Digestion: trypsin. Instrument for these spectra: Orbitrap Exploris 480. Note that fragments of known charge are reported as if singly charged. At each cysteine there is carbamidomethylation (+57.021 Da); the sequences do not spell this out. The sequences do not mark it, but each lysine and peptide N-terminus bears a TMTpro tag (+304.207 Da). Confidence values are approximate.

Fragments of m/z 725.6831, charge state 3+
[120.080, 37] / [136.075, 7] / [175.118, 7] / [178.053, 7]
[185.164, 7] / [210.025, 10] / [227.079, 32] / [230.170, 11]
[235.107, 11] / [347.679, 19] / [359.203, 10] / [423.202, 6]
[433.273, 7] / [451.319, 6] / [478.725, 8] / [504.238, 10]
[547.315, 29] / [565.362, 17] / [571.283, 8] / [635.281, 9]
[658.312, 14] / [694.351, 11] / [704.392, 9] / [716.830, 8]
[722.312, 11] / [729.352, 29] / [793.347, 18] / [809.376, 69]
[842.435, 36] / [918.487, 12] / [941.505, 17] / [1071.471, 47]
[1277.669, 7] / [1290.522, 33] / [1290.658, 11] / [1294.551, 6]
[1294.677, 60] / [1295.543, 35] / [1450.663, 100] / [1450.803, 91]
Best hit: AGNM(ox)DFDVVIASPDTM(ox)R
ID confidence: near certain, 99%
Mods: oxidation on M4 and oxidation on M16
Elemental formula: C85[13C]7H148N22[15N]2O32S2
Calculated monoisotopic mass: 2174.0308 Da
Precursor mass error: -1.6 ppm
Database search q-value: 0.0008
Peak assignments: F immonium 120.080; y1 175.118; y3-CH4SO 359.203; y3 423.202; b2 433.273; b3 547.315; y5-CH4SO 571.283; y5 635.281; y6-CH4SO 658.312; b4 694.351; y6 722.312; y7-CH4SO 729.352; y7 793.347; b5 809.376; y8-CH4SO 842.435; y9-CH4SO 941.505; b7 1071.471